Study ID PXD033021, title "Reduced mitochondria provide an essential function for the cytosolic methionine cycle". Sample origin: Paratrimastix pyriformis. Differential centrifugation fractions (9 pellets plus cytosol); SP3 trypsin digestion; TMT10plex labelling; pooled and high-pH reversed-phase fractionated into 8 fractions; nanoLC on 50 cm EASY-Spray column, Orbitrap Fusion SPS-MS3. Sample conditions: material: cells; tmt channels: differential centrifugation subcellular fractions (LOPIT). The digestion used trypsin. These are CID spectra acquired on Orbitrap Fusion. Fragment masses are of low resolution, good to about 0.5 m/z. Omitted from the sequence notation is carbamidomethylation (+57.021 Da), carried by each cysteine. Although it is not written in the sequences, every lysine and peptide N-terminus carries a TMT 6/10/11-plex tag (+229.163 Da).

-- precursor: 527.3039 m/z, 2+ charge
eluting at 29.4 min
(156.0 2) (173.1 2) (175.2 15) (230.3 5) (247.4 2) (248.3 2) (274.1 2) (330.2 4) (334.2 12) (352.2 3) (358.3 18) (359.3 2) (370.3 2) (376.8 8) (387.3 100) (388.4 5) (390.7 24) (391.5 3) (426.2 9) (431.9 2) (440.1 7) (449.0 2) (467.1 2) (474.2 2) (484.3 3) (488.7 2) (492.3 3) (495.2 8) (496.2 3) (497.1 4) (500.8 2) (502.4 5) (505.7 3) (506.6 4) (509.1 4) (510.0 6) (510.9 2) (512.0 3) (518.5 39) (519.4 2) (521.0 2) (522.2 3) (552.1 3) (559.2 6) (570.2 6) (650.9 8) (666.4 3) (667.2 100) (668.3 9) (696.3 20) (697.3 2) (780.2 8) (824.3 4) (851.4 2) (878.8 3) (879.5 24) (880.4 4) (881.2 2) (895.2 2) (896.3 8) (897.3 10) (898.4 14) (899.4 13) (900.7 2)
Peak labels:
mz,ion
387.3,y3
667.2,b4
518.5,prec-H2O(2+)
879.5,b6
390.7,b5(2+)
696.3,y6
358.3,b1
175.2,y1
334.2,b4(2+)
668.3,b4 iso1
780.2,b5
495.2,b2
559.2,y5
388.4,y3 iso1
330.2,a1
880.4,b6 iso1
496.2,b2 iso1
484.3,y4-H2O
697.3,y6 iso1
359.3,b1 iso1
274.1,y2
Putative peptide: QHGDLVR
ID confidence: 99%
Other candidates: nothing close
Formula: C42[13C]4H77N14[15N]O13 | Matched intensity: 70% | Protein: SET domain-containing protein (PAPYR_1816, A0ABQ8UWG2) | Location: 374-380 | Protein's organism: Paratrimastix pyriformis | Neutral mass: 1052.593 Da | Order not shown by the fragments: G3-D4